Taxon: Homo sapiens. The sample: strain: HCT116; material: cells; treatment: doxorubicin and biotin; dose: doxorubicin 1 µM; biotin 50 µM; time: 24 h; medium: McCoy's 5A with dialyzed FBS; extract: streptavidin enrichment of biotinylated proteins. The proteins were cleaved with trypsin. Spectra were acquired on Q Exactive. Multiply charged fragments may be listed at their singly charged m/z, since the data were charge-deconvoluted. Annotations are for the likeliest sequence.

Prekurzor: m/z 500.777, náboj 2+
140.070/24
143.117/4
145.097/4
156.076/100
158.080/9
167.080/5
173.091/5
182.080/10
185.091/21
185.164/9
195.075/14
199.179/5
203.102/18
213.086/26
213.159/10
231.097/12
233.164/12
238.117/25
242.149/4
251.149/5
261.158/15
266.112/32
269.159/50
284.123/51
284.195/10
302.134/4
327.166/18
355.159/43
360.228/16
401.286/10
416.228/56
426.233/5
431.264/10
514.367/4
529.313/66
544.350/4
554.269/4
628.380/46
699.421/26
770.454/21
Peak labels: 156.076 [y1 +H] | 269.159 [y2 +L] | 416.228 [y3 +F] | 529.313 [y4 +I] | 628.380 [y5 +V] | 699.421 [y6 +A] | 770.454 [y7 +A] | 231.097 [b2 +ET] | 302.134 [b3 +A] | 251.149 [y2-H2O] | 213.086 [b2-H2O] | 284.123 [b3-H2O] | 355.159 [b4-H2O] | 203.102 [a2] | 145.097 [int(TA-CO)] | 173.091 [int(TA)] | 185.164 [int(VI-CO)] | 213.159 [int(VI)] | 233.164 [int(IF-CO)] | 242.149 [int(AAV)] | 261.158 [int(IF)] | 284.195 [int(AVI)] | 360.228 [int(VIF)] | 431.264 [int(AVIF)]
Likeliest peptide: ETAAVIFLH
Confidence: 99%
Formula: C47H73N11O13
Intensity explained: 76%
Backbone bonds with an ion: 7 of 8
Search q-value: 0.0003
Source protein: Acyl-protein thioesterase 2 (LYPLA2, O95372)
Protein positions: 23-31
Species: Homo sapiens
Precursor neutral mass: 999.539 Da